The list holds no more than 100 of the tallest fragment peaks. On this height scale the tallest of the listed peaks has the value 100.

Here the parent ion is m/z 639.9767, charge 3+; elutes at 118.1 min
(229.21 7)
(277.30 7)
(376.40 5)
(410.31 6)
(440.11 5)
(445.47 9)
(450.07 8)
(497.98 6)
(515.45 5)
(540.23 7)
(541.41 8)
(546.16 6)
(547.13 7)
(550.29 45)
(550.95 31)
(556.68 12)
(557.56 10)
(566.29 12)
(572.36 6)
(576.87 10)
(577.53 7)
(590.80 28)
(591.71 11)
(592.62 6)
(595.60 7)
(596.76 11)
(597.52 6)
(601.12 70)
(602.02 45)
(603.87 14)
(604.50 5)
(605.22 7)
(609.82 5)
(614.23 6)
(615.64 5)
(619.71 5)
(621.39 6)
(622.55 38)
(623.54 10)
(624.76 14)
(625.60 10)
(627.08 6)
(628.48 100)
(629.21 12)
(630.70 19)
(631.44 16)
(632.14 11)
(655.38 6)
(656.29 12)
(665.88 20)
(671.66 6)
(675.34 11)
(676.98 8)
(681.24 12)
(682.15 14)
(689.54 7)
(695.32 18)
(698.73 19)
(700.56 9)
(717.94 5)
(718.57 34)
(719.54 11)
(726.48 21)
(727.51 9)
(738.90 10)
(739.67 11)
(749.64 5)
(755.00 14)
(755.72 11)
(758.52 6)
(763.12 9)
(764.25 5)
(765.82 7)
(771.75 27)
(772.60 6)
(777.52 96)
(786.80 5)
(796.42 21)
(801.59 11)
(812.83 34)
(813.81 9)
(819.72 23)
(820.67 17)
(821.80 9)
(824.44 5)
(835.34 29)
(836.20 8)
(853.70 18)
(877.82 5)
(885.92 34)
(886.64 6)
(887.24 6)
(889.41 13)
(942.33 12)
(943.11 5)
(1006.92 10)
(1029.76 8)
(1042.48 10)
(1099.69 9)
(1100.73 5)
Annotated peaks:
b2+: 277.30
b3+: 376.40
y7++: 445.47
b9++: 515.45
y9++: 550.29
y5+: 566.29
y10++: 601.12
b11++: 676.98
b6-H2O+: 700.56
b6+: 718.57
b6+ 13C: 719.54
y6+: 726.48
y6+ 13C: 727.51
b7-H2O+: 801.59
y14-H2O++: 812.83
b7+: 819.72
y15++: 885.92
y7+: 889.41
b9+: 1029.76
y9+: 1099.69
y9+ 13C: 1100.73
Best candidate: FEVTLQTPLYC(+57.02)SMNSK
Confidence: 99%
Modified residues: carbamidomethylation on C11 | Error: +3.7 ppm | Backbone bonds with an ion: 8 of 15 | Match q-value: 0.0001 | Protein: CD109 antigen (CD109, Q6YHK3) | Species: Homo sapiens | Measured neutral mass: 1916.908 Da

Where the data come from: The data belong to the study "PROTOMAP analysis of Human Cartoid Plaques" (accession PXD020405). This sample is of Homo sapiens origin. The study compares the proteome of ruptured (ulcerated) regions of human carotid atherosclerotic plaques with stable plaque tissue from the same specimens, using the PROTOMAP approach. The sample was digested using trypsin. Fragmentation = CID. MS2 resolution: low (0.5 m/z tolerance).